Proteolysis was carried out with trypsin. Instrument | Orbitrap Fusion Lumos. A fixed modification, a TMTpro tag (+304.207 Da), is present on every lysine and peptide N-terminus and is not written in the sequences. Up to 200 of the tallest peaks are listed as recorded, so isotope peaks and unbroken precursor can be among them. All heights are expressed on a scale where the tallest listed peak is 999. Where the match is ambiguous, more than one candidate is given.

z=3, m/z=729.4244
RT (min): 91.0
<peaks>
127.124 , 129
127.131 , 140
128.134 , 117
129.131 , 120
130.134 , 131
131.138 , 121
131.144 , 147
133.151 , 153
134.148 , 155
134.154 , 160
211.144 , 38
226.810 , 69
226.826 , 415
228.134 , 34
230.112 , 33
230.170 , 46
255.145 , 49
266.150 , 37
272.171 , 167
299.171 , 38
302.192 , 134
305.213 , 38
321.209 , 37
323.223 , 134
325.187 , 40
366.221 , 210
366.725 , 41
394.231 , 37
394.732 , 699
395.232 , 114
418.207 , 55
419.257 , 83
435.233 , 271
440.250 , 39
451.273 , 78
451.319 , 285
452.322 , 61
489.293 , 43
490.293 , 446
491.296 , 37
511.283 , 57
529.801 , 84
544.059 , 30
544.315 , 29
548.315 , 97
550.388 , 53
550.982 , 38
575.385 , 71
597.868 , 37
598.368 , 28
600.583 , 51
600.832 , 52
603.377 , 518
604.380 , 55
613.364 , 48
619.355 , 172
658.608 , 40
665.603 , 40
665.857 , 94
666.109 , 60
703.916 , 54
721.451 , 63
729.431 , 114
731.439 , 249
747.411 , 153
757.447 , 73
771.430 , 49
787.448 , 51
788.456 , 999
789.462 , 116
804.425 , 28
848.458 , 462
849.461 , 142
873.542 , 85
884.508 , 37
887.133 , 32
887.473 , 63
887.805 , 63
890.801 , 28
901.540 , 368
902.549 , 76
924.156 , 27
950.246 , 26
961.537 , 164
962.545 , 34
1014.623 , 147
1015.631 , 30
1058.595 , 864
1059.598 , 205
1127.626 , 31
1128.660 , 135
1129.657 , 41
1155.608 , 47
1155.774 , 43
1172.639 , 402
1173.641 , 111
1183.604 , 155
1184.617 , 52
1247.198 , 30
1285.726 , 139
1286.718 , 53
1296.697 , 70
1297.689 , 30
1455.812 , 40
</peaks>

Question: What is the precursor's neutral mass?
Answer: Taking the proton mass 1.00728 off the m/z and then multiplying by 3 gives 2185.251 Da.

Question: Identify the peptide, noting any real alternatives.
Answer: NALQGLLNPITQAIYPR
Conf.: confident

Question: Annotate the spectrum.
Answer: y2 at 272.171, y3 at 435.233, y4 at 548.315, y5 at 619.355, y6 at 747.411, y7 at 848.458, y8 at 961.537, y9 at 1058.595, y9++ at 529.801, y10 at 1172.639, y11 at 1285.726, y13 at 1455.812, y16++ at 884.508, b1 at 419.257, b2 at 490.293, b3 at 603.377, b4 at 731.439, b5 at 788.456, b6 at 901.540, b7 at 1014.623, b8 at 1128.660, y2-NH3 at 255.145, y3-NH3 at 418.207, y4-NH3++ at 266.150, y10-NH3 at 1155.608, b5-NH3 at 771.430, a3 at 575.385, a6 at 873.542, int PI at 211.144, int LN at 228.134, int TQ at 230.112, int LQG at 299.171, int LNP at 325.187, int PITQ at 440.250, int PITQA at 511.283, cleaved tag at 305.213, reporter ion at 127.124, reporter ion at 127.131, reporter ion at 128.134, reporter ion at 129.131, reporter ion at 130.134, reporter ion at 131.138, reporter ion at 131.144, reporter ion at 133.151, reporter ion at 134.148, reporter ion at 134.154, b2 isotope at 491.296, b3 isotope at 604.380, b5 isotope at 789.462, y7 isotope at 849.461, b6 isotope at 902.549, y8 isotope at 962.545, b7 isotope at 1015.631, y9 isotope at 1059.598, b8 isotope at 1129.657, y10 isotope at 1173.641

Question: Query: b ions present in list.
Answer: b1, b2, b3, b4, b5, b6, b7 and b8.

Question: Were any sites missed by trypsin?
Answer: No.

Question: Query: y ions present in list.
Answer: y2, y3, y4, y5, y6, y7, y8, y9, y10, y11, y13 and y16.

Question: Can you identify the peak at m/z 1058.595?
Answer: Peak m/z 1058.595 -> y9: the last 9 residues (PITQAIYPR), charge 1+.